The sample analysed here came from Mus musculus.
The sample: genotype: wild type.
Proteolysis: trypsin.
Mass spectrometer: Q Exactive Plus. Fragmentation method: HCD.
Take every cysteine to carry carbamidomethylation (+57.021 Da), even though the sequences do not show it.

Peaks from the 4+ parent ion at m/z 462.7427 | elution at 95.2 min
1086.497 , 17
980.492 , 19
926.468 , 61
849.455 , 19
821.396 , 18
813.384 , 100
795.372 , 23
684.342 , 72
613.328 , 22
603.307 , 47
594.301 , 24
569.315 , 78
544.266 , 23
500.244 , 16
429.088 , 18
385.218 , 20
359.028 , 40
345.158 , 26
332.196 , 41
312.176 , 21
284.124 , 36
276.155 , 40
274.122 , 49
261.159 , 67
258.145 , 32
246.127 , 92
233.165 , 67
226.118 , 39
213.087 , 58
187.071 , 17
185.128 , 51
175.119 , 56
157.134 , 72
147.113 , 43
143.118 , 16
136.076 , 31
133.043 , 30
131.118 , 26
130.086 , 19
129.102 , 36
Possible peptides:
1) IFAPDVPQMHVIDHTK (99%)
Modifications: none
Molecular formula: C84H130N22O23S
Theoretical neutral mass: 1846.9400 Da
Mass error: +0.9 ppm
Cleavage: one end was not made by the enzyme
Peak identities: 233.165: a2; 261.159: b2; 603.307: y10^2; 147.113: y1; 332.196: b3; 129.102: y1-18; 284.124: internal APD; 594.301: y10-18^2; 613.328: y5; 385.218: y3; 130.086: y1-17; 849.455: y7; 980.492: y8; 500.244: y4